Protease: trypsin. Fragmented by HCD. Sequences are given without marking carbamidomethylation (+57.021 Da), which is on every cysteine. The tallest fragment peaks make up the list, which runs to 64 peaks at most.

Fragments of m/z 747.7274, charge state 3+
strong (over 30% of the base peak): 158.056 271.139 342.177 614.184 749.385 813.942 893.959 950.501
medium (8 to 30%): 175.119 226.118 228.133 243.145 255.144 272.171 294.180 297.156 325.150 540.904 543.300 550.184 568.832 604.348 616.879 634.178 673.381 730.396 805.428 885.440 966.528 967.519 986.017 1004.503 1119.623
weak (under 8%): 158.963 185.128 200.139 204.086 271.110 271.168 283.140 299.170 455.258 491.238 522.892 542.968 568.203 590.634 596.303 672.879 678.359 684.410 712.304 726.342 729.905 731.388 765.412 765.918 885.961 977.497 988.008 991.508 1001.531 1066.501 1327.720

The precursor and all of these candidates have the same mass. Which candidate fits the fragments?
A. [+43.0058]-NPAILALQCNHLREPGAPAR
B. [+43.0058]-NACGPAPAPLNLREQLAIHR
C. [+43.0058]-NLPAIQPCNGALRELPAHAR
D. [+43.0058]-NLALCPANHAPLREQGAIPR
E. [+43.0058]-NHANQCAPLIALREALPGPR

Choice D ([+43.0058]-NLALCPANHAPLREQGAIPR). Matching the b and y ions to the spectrum gives 3 for A, 2 for B, 4 for C, 15 for D and 3 for E.

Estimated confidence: 0.99
Fragment ions:
| m/z | ion |
|---|---|
| 158.056 | b1 |
| 175.119 | y1 |
| 185.128 | LA internal |
| 243.145 | a2 |
| 255.144 | y2-NH3 |
| 271.139 | b2 |
| 272.171 | y2 |
| 283.140 | PAN internal |
| 325.150 | b3-NH3 |
| 342.177 | b3 |
| 455.258 | b4 |
| 491.238 | PANHA internal |
| 568.832 | y10++ |
| 604.348 | y11++ |
| 672.879 | y12++ |
| 729.905 | y13++ |
| 765.412 | y14++ |
| 765.918 | y14++ M+1 |
| 805.428 | y15-NH3++ |
| 813.942 | y15++ |
| 885.440 | y16-NH3++ |
| 893.959 | y16++ |
| 950.501 | y17++ |
| 977.497 | y18-NH3++ |
| 986.017 | y18++ |
| 1119.623 | y10-NH3 |
| 1327.720 | y12-NH3 |